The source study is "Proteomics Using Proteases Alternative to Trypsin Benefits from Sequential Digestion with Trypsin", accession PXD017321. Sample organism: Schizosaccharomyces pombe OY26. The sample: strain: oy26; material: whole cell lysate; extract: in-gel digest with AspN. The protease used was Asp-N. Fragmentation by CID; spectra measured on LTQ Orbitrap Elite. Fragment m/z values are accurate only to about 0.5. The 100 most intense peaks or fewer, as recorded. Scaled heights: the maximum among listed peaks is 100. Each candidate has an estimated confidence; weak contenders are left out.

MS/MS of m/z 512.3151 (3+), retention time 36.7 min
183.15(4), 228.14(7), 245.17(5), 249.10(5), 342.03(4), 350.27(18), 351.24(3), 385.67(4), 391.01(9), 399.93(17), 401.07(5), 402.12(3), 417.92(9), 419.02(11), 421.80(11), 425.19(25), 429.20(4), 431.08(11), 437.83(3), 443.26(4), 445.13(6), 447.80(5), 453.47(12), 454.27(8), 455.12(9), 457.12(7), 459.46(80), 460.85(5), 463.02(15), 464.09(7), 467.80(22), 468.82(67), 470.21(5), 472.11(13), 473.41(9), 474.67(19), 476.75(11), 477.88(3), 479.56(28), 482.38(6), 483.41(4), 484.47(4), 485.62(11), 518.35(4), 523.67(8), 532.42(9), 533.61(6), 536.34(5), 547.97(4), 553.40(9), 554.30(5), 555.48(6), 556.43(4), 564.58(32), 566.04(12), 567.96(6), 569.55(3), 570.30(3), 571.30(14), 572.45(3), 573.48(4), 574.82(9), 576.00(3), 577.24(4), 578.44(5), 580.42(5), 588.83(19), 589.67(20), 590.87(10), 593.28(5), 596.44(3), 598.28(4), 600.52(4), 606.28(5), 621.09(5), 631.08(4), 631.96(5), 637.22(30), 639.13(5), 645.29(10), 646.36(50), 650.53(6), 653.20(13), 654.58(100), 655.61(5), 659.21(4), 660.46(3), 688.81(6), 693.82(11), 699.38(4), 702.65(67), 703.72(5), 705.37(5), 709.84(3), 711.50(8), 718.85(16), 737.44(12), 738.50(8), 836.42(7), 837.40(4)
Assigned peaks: 228.14 = b2; 245.17 = y2; 350.27 = b6^2; 399.93 = b7^2; 419.02 = y7^2; 468.82 = b12^3; 470.21 = b4; 479.56 = y12^3; 536.34 = y4; 553.40 = b5-H2O; 564.58 = b10^2; 571.30 = b5; 572.45 = b5+i; 646.36 = b11^2; 650.53 = y5; 654.58 = y11^2; 699.38 = b6; 702.65 = b12^2; 718.85 = y12^2; 737.44 = y6; 836.42 = y7; 837.40 = y7+i
Assignment: VKKNTKVSNKYII, 99%
Modified residues: none
Formula: C70H123N19O19
Calculated mass: 1533.9243 Da
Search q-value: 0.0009
Protein: Large ribosomal subunit protein eL22 (rpl22, Q09668)
Residues: 2-14
Organism: Schizosaccharomyces pombe
Precursor neutral mass: 1533.923 Da
Order not shown by the fragments: K3-N4